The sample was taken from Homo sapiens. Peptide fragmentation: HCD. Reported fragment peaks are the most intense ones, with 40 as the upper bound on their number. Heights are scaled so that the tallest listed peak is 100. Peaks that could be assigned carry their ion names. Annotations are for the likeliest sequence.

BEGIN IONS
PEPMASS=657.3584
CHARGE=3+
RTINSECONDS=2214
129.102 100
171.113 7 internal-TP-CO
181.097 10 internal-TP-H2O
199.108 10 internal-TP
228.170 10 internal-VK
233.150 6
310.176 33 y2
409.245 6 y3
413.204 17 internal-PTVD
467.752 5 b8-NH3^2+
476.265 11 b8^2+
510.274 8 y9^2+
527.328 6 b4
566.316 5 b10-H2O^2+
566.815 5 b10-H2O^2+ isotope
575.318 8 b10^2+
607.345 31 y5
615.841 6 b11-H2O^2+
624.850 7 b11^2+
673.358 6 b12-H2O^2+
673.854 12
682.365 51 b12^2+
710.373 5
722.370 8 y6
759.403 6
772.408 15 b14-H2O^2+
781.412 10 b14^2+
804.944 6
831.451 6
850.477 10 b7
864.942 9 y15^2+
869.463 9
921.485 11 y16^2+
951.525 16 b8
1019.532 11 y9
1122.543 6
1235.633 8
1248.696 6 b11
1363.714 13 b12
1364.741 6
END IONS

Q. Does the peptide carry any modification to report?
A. No, none to report.

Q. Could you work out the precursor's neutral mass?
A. (m/z − 1.00728) × 3 = 1969.053 Da.

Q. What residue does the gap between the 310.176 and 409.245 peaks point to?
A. The gap amounts to 99.069; the matching residue is valine (V) at residue mass 99.068.

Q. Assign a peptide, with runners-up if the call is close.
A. KLERPPETPTVDPTVKY (0.99)

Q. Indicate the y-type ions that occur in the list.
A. y2, y3, y5, y6, y9, y15 and y16.

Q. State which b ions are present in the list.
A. b4, b7, b8, b10, b11, b12 and b14.

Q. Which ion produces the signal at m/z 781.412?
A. The ion observed at m/z 781.412 is b14^2+. It represents the first 14 residues (KLERPPETPTVDPT), charge 2+.

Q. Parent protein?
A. Chromodomain-helicase-DNA-binding protein 4 (CHD4, Q14839), residues 696 to 712.